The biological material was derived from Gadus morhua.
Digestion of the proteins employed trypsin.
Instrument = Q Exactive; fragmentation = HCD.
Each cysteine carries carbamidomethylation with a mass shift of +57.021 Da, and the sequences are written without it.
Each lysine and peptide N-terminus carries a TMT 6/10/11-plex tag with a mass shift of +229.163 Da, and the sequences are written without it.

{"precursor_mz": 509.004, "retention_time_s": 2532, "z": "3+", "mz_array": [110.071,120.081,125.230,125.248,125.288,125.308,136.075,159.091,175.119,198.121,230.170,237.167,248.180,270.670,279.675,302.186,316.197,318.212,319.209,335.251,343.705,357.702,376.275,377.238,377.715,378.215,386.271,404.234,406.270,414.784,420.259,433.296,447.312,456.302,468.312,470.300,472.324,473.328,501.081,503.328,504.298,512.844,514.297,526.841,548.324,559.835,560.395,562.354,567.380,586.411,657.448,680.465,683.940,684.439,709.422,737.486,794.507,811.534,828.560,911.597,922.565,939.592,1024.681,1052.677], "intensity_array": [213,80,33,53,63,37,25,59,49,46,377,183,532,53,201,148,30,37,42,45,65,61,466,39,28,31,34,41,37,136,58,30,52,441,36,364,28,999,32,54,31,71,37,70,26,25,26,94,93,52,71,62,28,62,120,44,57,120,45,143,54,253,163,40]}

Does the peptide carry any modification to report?
None to report.

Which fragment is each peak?
m/z 230.170: intact tag
m/z 237.167: y2²⁺
m/z 376.275: y1
m/z 386.271: b1
m/z 406.270: b6²⁺
m/z 456.302: y2-NH3
m/z 468.312: b2-NH3
m/z 470.300: b7²⁺
m/z 473.328: y2
m/z 503.328: parent-NH3³⁺
m/z 526.841: b8²⁺
m/z 567.380: b3-NH3
m/z 586.411: y3
m/z 680.465: b4-NH3
m/z 737.486: b5-NH3
m/z 794.507: b6-NH3
m/z 811.534: b6
m/z 911.597: a7
m/z 922.565: b7-NH3
m/z 939.592: b7
m/z 1024.681: a8
m/z 1052.677: b8

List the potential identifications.
#1 RVVLGGQLPK (confidence 99%)

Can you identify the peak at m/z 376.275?
The signal at m/z 376.275 is annotated y1: the last residue (K), charge 1+.

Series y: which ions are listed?
y1, y2 and y3.

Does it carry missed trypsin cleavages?
Yes, 1; the enzyme did not cut after R1.

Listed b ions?
b1, b6, b7 and b8.